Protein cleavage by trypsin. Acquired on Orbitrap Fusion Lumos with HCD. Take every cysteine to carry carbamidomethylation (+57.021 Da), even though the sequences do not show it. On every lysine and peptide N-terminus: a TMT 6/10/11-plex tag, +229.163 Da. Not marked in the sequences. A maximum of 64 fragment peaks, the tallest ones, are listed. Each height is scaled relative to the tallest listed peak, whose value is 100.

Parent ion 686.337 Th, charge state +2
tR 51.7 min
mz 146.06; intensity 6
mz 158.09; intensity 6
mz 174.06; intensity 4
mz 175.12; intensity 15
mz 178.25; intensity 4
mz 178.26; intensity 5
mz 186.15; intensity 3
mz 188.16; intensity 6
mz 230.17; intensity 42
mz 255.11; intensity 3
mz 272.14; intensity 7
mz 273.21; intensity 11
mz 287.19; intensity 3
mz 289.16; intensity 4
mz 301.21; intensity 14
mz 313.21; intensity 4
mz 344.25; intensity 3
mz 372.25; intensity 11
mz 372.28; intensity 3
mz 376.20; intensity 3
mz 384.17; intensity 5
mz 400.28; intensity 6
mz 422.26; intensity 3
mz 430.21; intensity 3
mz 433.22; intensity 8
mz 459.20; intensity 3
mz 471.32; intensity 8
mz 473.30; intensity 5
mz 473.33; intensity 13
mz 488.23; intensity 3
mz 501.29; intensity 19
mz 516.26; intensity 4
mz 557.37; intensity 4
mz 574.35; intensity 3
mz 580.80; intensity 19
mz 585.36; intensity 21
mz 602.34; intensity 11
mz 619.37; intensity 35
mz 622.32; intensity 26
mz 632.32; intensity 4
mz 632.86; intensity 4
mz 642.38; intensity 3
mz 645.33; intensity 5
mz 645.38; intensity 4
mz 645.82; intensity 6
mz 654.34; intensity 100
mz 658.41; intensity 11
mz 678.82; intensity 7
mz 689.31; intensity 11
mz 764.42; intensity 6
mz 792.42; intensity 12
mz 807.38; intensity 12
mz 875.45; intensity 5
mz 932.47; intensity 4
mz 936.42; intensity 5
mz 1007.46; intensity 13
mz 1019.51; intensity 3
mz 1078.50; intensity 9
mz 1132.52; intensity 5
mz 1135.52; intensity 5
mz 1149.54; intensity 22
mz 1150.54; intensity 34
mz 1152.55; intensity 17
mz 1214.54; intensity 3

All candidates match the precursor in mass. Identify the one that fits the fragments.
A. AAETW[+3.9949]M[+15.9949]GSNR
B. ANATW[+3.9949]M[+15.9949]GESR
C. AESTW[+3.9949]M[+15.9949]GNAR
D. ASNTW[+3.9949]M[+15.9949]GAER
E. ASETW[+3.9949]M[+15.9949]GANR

A, that is, AAETW[+3.9949]M[+15.9949]GSNR. Per candidate, the matched b and y ions number 9 for A, 2 for B, 2 for C, 2 for D and 3 for E.

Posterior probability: 0.90
Peak assignments:
- 158.09: y1-NH3
- 175.12: y1
- 230.17: tag ion
- 272.14: y2-NH3
- 273.21: a1
- 289.16: y2
- 301.21: b1
- 344.25: a2
- 372.25: b2
- 376.20: y3
- 433.22: y4
- 473.30: a3
- 501.29: b3
- 516.26: y5-CH4SO
- 574.35: a4
- 602.34: b4
- 654.34: precursor-CH4SO++
- 764.42: a5
- 792.42: b5
- 807.38: y7-CH4SO
- 875.45: b6-CH4SO
- 932.47: b7-CH4SO
- 936.42: y8-CH4SO
- 1007.46: y9-CH4SO
- 1019.51: b8-CH4SO